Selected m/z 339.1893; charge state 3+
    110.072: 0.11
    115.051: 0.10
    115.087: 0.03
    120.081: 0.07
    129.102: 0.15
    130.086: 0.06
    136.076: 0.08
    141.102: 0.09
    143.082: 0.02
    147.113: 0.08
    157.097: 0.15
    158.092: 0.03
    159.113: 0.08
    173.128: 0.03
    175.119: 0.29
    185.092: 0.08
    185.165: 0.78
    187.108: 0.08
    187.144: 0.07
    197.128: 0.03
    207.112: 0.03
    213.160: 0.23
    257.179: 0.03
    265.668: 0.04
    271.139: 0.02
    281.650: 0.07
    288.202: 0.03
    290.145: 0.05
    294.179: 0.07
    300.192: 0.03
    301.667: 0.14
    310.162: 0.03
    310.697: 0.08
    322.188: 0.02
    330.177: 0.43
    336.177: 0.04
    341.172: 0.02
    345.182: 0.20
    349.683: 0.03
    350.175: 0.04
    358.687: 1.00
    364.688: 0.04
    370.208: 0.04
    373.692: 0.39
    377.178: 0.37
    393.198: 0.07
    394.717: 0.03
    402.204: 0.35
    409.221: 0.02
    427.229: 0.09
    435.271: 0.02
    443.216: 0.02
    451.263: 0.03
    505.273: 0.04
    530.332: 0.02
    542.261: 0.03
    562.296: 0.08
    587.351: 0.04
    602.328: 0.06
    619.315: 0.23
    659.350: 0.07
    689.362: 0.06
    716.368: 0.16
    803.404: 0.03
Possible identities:
1. LVSPK[GG]SDR | 0.99
Molecular formula: C42H74N14O15
Theoretical neutral mass: 1014.5458 Da
Observed mass: 1014.546 Da
Order taken from the database: L1-V2
Peak assignments: y5^2 = 358.687 | a2 = 185.165 | int. K[GG]S = 330.177 | y3 = 377.178 | y6^2 = 402.204 | y1 = 175.119 | b2 = 213.160 | y4 = 619.315 | y5 = 716.368 | int. SP-CO = 157.097 | int. SPK[GG] = 427.229 | int. VS-CO = 159.113 | int. SP = 185.092 | int. VS = 187.108 | y6-H2O^2 = 393.198 | y2 = 290.145 | y5-NH3^2 = 350.175 | y4^2 = 310.162 | y1-NH3 = 158.092 | b3 = 300.192 | y6 = 803.404 | y5-H2O^2 = 349.683 | int. SPK[GG]-H2O = 409.221

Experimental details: Species sampled: Arabidopsis thaliana. Sample conditions: material: seedling; treatment: dexamethasone (DEX); dose: 10 uM; time: 6 h; medium: Murashige and Skoog medium; extract: ubiquitin remnant (K-ε-GG) peptide immunoprecipitation. For digestion, trypsin was used. The fragmentation method was HCD, and the measurements were made on Q Exactive Plus.